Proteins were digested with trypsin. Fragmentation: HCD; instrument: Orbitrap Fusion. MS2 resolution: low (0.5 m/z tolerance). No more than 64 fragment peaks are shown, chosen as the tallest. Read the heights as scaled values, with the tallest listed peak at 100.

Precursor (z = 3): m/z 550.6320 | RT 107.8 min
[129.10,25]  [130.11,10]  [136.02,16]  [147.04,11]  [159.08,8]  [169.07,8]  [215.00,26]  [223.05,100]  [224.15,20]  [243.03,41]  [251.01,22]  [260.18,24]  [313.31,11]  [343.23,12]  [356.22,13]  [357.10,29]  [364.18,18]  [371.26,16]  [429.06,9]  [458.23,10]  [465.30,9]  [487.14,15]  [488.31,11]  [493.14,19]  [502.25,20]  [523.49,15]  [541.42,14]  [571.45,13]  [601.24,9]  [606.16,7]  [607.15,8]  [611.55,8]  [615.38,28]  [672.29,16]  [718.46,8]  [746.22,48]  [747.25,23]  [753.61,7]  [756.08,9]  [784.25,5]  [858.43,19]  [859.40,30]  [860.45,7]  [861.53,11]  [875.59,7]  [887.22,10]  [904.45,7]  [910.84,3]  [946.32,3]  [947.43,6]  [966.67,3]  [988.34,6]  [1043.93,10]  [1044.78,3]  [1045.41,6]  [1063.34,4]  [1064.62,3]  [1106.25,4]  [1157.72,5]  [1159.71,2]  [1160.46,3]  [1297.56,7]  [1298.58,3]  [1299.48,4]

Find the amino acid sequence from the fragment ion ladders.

Charge 3+ and m/z 550.6320 put the neutral mass of the precursor at 1648.874 Da.

y ladder, read from the C-terminal end, beginning with water plus a proton (19.018):
y1 147.04: +128.02 = K/Q
y2 260.18: +113.14 = L/I
y4 502.25: +242.07 = a gap consistent with E + L/I, or K/Q + N
y5 615.38: +113.13 = L/I
y6 746.22: +130.84 = M
y7 859.40: +113.18 = L/I
y8 946.32: +86.92 = S
y10 1157.72: +211.40 = a gap consistent with N + P
Delta mass, final y ion to intact peptide (MH+): 492.16 = unidentified residues

Take a proton (1.007) as the start and read the b series from the N-terminus:
b2 251.01: +250.00 = a gap consistent with C + F, or C + M(+15.99), or H + L/I, or S + Y
b3 364.18: +113.17 = L/I
b4 493.14: +128.96 = E
b5 607.15: +114.01 = N
b? 904.45: +297.30 = unidentified residues

Given the precursor mass, the b ion at 607.15 and the y ion at 946.32 break bonds that are 97.42 apart: P

Together the steps give (250.00 Da)LENPSLML(242.07 Da)L(K/Q), with each open stretch written as its mass. Any L could be I.

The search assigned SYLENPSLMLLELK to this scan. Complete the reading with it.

- SY: calculated 250.095, observed 250.00
- LE: calculated 242.127, observed 242.07
The whole peptide comes to 1648.875 Da, against 1648.874 measured.

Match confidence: firm
Assigned peaks:
- 129.10: y1-H2O+
- 136.02: Imm-Y
- 147.04: y1+
- 223.05: a2+
- 243.03: y2-NH3+
- 251.01: b2+
- 260.18: y2+
- 364.18: b3+
- 371.26: y3-H2O+
- 493.14: b4+
- 502.25: y4+
- 607.15: b5+
- 615.38: y5+
- 746.22: y6+
- 747.25: y6+ isotope
- 859.40: y7+
- 860.45: y7+ isotope
- 904.45: b8+
- 946.32: y8+
- 1157.72: y10+